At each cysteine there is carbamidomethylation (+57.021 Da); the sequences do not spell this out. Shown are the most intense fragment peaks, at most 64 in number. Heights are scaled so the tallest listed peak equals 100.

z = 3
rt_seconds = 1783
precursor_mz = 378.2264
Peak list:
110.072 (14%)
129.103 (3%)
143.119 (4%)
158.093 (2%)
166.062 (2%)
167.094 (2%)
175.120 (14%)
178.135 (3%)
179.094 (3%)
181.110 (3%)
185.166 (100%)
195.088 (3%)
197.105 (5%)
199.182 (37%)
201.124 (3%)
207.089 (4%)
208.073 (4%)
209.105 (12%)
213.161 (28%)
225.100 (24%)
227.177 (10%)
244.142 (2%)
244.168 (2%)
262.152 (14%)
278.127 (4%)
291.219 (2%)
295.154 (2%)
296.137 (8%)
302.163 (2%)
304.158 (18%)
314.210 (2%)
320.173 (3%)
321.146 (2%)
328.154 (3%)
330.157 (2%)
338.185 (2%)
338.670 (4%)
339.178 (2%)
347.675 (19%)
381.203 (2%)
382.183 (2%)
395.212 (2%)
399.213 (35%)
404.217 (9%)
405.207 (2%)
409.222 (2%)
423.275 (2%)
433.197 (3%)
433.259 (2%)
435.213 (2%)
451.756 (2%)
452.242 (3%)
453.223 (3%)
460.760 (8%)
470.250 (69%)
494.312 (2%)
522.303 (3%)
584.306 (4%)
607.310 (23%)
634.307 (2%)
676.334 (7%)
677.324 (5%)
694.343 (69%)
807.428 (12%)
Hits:
1. LVLLSHAHSR: 99%
Protein's organism: Homo sapiens
Measured neutral mass: 1131.657 Da
Residues whose order the peaks leave open: L1-V2
Fragment matches:
Imm-H 110.072
y1-17 158.093
y1 175.120
int HA-28 181.110
a2 185.166
int SH-28 197.105
int LL-28 199.182
int LS 201.124
int SH-18 207.089
int HA 209.105
b2 213.161
int SH 225.100
int LL 227.177
y2-18 244.142
y2 262.152
int SHA-18 278.127
y5-18^2 295.154
int SHA 296.137
y5^2 304.158
int LLS 314.210
int LSH-18 320.173
int LSH 338.185
y6-18^2 338.670
y6^2 347.675
y3-18 381.203
y3-17 382.183
y7-18^2 395.212
y3 399.213
y7^2 404.217
int LSHA 409.222
int SHAH 433.197
y8-18^2 451.756
y4-18 452.242
y4-17 453.223
y8^2 460.760
y4 470.250
y5 607.310
y6-18 676.334
y6 694.343
y7 807.428

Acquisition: Source species: Homo sapiens. MS/MS fragmentation: HCD.